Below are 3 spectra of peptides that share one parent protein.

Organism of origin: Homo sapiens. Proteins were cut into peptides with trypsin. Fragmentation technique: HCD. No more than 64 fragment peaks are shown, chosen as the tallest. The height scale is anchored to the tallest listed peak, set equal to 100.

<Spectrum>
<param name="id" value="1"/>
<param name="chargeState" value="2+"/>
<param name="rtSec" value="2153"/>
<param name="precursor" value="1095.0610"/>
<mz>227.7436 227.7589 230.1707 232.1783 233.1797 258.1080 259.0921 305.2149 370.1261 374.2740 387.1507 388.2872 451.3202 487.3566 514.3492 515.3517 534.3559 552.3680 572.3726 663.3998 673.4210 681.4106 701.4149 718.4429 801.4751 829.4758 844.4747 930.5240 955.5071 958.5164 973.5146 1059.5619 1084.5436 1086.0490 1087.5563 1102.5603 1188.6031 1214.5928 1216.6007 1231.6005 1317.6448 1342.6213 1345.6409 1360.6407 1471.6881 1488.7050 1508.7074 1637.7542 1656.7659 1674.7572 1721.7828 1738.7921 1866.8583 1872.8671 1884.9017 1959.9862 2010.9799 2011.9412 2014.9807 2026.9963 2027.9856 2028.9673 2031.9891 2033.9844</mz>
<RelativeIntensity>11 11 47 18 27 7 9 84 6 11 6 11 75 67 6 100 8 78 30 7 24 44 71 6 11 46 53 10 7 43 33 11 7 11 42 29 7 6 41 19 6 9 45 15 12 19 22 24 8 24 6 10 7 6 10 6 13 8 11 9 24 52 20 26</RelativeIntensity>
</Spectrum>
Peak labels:
258.11 int EQ
259.09 int EE
305.21 cleaved tag
374.27 a1
387.15 int EQE
451.32 y1
487.36 a2
515.35 b2
534.36 y2-H2O
552.37 y2
572.37 b3
663.40 y3-H2O
673.42 a4
681.41 y3
701.41 b4
801.48 a5
829.48 b5
844.47 y4
930.52 a6
955.51 y5-H2O
958.52 b6
973.51 y5
1059.56 a7
1084.54 y6-H2O
1086.05 precursor-H2O++
1087.56 b7
1102.56 y6
1188.60 a8
1216.60 b8
1231.60 y7
1317.64 a9
1342.62 y8-H2O
1345.64 b9
1360.64 y8
1471.69 y9-NH3
1488.71 y9
1508.71 b10
1637.75 b11
1656.77 y11-H2O
1674.76 y11
1721.78 b12-NH3
1738.79 b12
Candidate peptides:
#1 (tmtpro)-PIGEQEEEEYETK(tmtpro)	secure, 99%

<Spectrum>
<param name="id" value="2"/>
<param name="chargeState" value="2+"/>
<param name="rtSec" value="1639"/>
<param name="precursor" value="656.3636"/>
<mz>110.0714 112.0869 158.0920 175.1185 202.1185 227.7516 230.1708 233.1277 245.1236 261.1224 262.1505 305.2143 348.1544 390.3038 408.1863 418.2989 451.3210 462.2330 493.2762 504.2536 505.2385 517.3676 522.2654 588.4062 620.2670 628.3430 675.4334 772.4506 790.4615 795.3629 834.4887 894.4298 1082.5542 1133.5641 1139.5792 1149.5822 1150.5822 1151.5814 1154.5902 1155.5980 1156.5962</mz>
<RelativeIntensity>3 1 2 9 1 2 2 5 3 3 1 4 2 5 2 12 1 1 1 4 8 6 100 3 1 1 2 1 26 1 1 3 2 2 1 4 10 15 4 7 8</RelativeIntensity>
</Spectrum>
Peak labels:
112.09 immonium R-NH3
158.09 y1-NH3
175.12 y1
233.13 int PY-CO
245.12 y2-NH3
261.12 int PY
262.15 y2
305.21 cleaved tag
348.15 int PYS
390.30 a1
408.19 y3-NH3
418.30 b1
504.25 y4-H2O
505.24 y4-NH3
517.37 b2
522.27 y4
588.41 b3
620.27 y5-NH3
675.43 b4
772.45 b5-H2O
790.46 b5
795.36 y7
894.43 y8
Candidate peptides:
#1 (tmtpro)-IVASDPYSR	secure, 99%

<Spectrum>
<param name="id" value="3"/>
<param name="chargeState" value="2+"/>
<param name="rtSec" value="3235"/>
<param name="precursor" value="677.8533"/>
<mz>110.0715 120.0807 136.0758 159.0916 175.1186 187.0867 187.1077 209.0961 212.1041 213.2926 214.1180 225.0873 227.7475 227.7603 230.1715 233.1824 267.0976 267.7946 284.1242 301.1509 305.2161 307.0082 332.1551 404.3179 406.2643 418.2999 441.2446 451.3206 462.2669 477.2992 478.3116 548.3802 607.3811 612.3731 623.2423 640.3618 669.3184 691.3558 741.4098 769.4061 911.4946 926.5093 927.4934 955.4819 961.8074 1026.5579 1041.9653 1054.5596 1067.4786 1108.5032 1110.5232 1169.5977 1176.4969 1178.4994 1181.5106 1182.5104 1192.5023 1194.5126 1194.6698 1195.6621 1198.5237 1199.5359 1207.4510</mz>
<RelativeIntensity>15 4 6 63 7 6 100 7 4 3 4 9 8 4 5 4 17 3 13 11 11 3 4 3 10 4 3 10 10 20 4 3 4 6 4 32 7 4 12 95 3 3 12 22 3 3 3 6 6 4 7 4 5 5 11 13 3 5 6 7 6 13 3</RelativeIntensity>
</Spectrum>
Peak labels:
136.08 immonium Y
159.09 immonium W
187.11 y2
212.10 int NP
214.12 int VN
284.12 y3-NH3
301.15 y3
305.22 cleaved tag
406.26 b1
477.30 b2
612.37 a3
640.36 b3
741.41 a4
769.41 b4
927.49 a5
955.48 b5
1026.56 a6
1054.56 b6
Candidate peptides:
#1 (tmtpro)-TAYEWVNPA	secure, 99%

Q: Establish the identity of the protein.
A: E3 ubiquitin-protein ligase HECTD1 (HECTD1, Q9ULT8).